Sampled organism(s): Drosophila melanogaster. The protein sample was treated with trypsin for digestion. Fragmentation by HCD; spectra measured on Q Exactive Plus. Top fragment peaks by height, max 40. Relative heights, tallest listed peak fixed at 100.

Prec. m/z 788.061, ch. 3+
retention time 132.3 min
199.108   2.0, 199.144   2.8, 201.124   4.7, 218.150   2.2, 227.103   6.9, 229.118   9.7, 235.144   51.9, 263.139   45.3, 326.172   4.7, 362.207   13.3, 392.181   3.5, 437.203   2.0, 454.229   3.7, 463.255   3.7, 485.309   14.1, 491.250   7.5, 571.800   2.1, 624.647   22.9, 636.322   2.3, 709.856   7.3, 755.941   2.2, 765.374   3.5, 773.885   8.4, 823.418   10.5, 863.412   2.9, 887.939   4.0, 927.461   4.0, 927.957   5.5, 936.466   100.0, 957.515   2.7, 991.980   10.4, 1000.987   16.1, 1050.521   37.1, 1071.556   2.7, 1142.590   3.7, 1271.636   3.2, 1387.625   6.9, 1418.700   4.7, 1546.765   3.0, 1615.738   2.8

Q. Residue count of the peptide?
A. 22 residues long.

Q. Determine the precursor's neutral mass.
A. Using (m/z − 1.00728) × 3, the mass is 2361.161 Da.

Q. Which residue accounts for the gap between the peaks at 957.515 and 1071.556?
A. Difference 114.041, in line with asparagine (N) (residue mass 114.043).

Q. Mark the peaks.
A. y2 +AK = 218.150, y5 +GPL = 485.309, y10 = 957.515, y11 +N = 1071.556, y12 +A = 1142.590, y12²⁺ = 571.800, y13 +E = 1271.636, y13²⁺ = 636.322, y14 +F = 1418.700, y14²⁺ = 709.856, y15 +Q = 1546.765, y15²⁺ = 773.885, y16²⁺ +V = 823.418, y17²⁺ +E = 887.939, y18²⁺ +P = 936.466, y19²⁺ +E = 1000.987, y20²⁺ +V = 1050.521, b2 +YV = 263.139, b3 +V = 362.207, b4 +E = 491.250, y2-NH3 = 201.124, y15-NH3²⁺ = 765.374, y18-NH3²⁺ = 927.957, y19-H2O²⁺ = 991.980, a2 = 235.144, a4 = 463.255, int EP-CO = 199.108, int VV = 199.144, int EP = 227.103, int VE = 229.118, int VEP = 326.172, int PEVQ = 454.229

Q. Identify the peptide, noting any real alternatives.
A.
- YVVEPEVQFEANGGRSDGPLAK [0.99]

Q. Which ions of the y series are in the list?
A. y2, y5, y10, y11, y12, y13, y14, y15, y16, y17, y18, y19 and y20.

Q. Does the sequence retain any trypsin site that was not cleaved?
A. Uncut after R15; total 1.

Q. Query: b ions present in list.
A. b2, b3 and b4.